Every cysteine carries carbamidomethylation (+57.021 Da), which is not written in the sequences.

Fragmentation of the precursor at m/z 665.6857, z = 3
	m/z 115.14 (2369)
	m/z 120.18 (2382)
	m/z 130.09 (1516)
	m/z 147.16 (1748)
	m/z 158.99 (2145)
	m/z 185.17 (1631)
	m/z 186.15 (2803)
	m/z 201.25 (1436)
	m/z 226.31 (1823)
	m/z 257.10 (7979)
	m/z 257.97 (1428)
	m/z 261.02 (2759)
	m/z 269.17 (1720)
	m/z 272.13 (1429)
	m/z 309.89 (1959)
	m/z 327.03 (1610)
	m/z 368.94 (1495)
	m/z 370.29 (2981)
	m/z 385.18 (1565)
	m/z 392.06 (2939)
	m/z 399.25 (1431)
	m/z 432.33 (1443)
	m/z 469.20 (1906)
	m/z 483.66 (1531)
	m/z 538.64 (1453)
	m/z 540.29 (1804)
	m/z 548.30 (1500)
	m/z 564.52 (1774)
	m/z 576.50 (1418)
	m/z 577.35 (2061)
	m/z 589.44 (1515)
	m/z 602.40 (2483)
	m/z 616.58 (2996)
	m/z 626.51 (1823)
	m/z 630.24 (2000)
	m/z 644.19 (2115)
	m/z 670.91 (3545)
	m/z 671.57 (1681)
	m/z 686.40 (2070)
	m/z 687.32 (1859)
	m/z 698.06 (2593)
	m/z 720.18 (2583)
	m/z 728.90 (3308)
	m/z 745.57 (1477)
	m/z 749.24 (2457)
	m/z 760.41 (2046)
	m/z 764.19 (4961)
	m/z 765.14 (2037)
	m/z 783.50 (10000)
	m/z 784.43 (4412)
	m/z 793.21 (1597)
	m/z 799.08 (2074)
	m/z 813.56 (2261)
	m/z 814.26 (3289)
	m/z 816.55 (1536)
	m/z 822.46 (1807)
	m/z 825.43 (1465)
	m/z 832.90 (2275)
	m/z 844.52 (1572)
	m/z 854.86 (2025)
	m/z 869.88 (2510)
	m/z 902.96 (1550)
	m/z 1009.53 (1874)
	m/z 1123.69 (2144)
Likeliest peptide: [Carbamyl]-AAALVADYGTHVPGVQINR (90%)
PTMs: carbamylation on the N-terminus | Elemental formula: C87H139N27O27 | Mass error: +1.0 ppm | Share of listed intensity explained: 33% | Bond coverage: 10 of 18 | Precursor neutral mass: 1994.035 Da | Residues whose order the peaks leave open: G9-V12, G14-R19
Peak assignments: 115.14 [b1], 186.15 [b2], 257.10 [b3], 370.29 [b4], 540.29 [b6], 548.30 [b11-H2O^2], 589.44 [y11^2], 670.91 [y12^2], 686.40 [y6], 764.19 [y14^2], 783.50 [y7], 784.43 [y7+i], 813.56 [y15^2]

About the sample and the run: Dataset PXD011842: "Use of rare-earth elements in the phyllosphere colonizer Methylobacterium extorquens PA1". The sample derives from Methylorubrum extorquens PA1. The sample: strain: PA1; material: bacterial cells. The digest was prepared with trypsin. Spectra were recorded on Orbitrap Fusion using HCD fragmentation. MS2 resolution: low (0.5 m/z tolerance).